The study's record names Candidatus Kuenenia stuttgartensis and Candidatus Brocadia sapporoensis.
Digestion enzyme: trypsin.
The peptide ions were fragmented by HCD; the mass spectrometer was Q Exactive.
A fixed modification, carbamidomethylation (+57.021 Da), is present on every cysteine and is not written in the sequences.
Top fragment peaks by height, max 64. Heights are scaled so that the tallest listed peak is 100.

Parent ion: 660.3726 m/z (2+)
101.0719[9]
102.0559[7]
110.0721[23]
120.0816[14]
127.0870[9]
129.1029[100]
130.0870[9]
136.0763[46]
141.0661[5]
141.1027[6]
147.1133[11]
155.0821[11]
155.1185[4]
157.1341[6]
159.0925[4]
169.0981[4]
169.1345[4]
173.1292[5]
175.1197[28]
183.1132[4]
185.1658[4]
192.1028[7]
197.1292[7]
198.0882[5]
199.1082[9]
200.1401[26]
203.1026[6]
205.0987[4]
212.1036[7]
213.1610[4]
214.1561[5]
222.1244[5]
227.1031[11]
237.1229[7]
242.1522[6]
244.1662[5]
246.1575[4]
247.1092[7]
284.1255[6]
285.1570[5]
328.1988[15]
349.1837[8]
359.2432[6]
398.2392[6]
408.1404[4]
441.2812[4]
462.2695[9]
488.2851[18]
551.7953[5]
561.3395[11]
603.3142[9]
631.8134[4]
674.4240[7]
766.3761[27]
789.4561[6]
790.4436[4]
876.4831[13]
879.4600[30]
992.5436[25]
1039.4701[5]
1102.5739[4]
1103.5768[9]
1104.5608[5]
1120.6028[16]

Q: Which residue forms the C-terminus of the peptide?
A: Residue: arginine (R).

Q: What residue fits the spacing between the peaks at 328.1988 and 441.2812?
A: A difference of 113.0824 is observed; it matches leucine or isoleucine (L/I), residue mass 113.0841.

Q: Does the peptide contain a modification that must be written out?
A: No, none to report.

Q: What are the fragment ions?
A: 175.1197 = y1 | 246.1575 = y2 | 359.2432 = y3 | 488.2851 = y4 | 603.3142 = y5 | 766.3761 = y6 | 879.4600 = y7 | 992.5436 = y8 | 1120.6028 = y9 | 200.1401 = b2 | 328.1988 = b3 | 441.2812 = b4 | 1103.5768 = y9-NH3 | 551.7953 = y9-H2O(2+) | 183.1132 = b2-NH3 | 408.1404 = int YDE | 101.0719 = immonium Q | 102.0559 = immonium E | 136.0763 = immonium Y

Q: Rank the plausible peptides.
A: AKQLIYDEIAR
Match confidence: 99%
Not ruled out: none found